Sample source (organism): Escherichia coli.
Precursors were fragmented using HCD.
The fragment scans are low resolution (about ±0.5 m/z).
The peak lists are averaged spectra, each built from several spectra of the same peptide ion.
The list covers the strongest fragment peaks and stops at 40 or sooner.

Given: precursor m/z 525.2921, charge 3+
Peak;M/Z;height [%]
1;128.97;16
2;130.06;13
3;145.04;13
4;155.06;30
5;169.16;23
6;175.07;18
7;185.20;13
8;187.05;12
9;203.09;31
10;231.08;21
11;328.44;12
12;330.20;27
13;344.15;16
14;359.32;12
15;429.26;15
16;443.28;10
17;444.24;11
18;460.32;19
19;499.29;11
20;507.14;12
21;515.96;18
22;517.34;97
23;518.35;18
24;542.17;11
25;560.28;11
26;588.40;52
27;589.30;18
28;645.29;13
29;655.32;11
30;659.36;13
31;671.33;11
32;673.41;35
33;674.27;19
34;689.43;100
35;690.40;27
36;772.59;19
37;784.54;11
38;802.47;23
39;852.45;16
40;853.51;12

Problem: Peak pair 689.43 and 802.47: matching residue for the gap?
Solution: The interval measures 113.04 and matches leucine or isoleucine (L/I), residue mass 113.08.

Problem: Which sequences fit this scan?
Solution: VMLVDDVITAGTAIR - 99%

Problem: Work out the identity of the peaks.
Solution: {"175.07": "y1", "359.32": "y3", "460.32": "y4", "517.34": "y5", "588.40": "y6", "689.43": "y7", "802.47": "y8", "231.08": "b2", "344.15": "b3", "673.41": "b6", "499.29": "y5-18", "784.54": "y8-18", "655.32": "b6-18", "203.09": "a2", "443.28": "b4 or b8^2", "518.35": "y5 iso1", "589.30": "y6 iso1", "674.27": "b6 iso1", "690.40": "y7 iso1"}